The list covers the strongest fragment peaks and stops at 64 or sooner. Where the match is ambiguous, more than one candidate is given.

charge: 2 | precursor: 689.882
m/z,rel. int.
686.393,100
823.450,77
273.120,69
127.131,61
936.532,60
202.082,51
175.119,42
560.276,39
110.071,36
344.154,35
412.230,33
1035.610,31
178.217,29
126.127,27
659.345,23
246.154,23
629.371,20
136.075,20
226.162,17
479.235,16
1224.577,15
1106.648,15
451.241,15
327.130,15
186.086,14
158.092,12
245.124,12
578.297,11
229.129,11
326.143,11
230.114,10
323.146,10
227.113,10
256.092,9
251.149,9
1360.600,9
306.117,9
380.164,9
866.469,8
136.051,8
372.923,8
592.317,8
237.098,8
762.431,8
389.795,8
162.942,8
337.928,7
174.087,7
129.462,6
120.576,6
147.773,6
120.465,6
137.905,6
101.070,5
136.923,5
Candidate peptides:
1) NSAAVLHGGQVVAR: 99%
PTMs: none | Molecular formula: C58H99N21O18 | Monoisotopic mass: 1377.7477 Da | Organism: Actinosynnema pretiosum
Explained peaks: 175.119 [y1] | 246.154 [y2] | 629.371 [y6] | 686.393 [y7] | 823.450 [y8] | 412.230 [y8(2+)] | 936.532 [y9] | 1035.610 [y10] | 1106.648 [y11] | 202.082 [b2] | 273.120 [b3] | 344.154 [b4] | 158.092 [y1-NH3] | 229.129 [y2-NH3] | 256.092 [b3-NH3] | 326.143 [b4-H2O] | 327.130 [b4-NH3] | 174.087 [a2] | 245.124 [a3] | 186.086 [int(GQ)] | 230.114 [int(SAA)] | 251.149 [int(LH)] | 380.164 [int(HGGQ)] | 101.070 [imm(Q)] | 110.071 [imm(H)]

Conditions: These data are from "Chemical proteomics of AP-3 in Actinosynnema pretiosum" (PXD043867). Taxon: Actinosynnema pretiosum. Protease for the digest: trypsin. The mass spectrometer used was Orbitrap Fusion Lumos, with HCD as the fragmentation method.